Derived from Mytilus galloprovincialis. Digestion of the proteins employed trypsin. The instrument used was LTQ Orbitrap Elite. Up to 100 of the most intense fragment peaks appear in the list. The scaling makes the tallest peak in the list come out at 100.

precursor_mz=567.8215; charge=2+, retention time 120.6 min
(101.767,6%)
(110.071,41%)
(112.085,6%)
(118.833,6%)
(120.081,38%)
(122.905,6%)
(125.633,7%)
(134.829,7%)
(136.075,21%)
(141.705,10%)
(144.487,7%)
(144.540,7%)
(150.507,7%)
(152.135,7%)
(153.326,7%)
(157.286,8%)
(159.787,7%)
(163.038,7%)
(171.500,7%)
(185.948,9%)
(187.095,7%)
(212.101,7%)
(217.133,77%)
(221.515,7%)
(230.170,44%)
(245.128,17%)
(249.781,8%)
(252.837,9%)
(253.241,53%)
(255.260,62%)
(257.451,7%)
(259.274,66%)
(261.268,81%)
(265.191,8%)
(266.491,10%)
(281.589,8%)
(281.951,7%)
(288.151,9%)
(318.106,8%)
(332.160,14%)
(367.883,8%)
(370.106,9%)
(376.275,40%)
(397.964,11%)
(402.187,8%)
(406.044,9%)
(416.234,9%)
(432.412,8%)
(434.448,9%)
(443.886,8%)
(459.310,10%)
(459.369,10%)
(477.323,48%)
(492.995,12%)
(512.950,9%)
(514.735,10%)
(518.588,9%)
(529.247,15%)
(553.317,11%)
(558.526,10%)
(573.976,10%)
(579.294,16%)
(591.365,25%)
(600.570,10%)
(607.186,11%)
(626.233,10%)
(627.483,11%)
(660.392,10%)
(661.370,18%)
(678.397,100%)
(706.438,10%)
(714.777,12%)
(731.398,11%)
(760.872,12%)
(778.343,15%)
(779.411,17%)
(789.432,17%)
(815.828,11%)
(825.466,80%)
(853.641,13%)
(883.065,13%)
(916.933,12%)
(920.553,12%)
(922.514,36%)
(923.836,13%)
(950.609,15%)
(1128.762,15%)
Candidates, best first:
- (ac)-AVPFSNTK(tmt), 99%
PTMs: acetylation on the N-terminus and a TMT 6/10/11-plex tag on K8; Chemical formula: C49[13C]4H84N11[15N]O15; Calculated monoisotopic mass: 1133.6284 Da; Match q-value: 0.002; Source protein: Peroxin-19 (MGAL_10B046529, A0A8B6H8H9); Position in protein: 2-9; Species: Mytilus galloprovincialis; Measured neutral mass: 1133.628 Da; Order not fixed by the main ion series: A1-V2
Peak annotations: 376.28 (y1), 477.32 (y2), 591.37 (y3), 678.40 (y4), 825.47 (y5), 922.51 (y6), 459.31 (y2-H2O), 660.39 (y4-H2O), 661.37 (y4-NH3), 332.16 (PFS internal), 120.08 (Imm-F), 230.17 (whole tag)